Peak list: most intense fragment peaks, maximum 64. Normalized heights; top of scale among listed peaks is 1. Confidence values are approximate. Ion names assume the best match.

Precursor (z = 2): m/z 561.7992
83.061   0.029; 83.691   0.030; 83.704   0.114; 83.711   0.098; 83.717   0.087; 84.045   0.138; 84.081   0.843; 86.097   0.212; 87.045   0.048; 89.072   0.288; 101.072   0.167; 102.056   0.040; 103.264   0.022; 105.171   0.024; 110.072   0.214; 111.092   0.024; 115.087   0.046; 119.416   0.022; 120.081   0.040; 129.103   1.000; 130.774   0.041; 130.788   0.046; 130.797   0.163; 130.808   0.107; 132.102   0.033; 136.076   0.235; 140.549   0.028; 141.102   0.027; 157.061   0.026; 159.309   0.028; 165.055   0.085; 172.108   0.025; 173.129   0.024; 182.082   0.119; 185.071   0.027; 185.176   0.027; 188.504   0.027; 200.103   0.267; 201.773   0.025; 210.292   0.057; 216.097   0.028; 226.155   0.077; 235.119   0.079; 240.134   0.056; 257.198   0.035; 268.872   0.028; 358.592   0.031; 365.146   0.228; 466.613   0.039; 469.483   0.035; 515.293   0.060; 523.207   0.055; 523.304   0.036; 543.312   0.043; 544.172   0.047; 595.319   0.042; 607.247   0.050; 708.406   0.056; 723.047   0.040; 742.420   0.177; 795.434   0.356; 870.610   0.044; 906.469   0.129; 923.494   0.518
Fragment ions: Imm-E-H2O 84.045, Imm-K-NH3 84.081, Imm-L/I 86.097, Imm-Q 101.072, Imm-E 102.056, Imm-Y 136.076, a2+ 172.108, y1+ 182.082, b2+ 200.103, y4+ 595.319, y5+ 708.406, y6+ 795.434, y7-NH3+ 906.469, y7+ 923.494
Plausible peptides:
* AQQSIREKY | 99%
Monoisotopic mass: 1121.5829 Da
Precursor mass error: +0.8 ppm
Share of listed intensity explained: 44%
Backbone bonds with an ion: 5 of 8
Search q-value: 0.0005
From protein: Cyclin-A2 (CCNA2, P20248)
Position in protein: 405-413
Taxon: Homo sapiens

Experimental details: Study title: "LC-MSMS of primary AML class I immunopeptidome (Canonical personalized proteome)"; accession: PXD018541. The material is from Homo sapiens. Experimental condition: material: leukemic blasts; clinical group: acute myeloid leukemia; extract: MHC class I peptides. The peptides went into the measurement without being digested by a protease. Mass spectrometer: Q Exactive HF.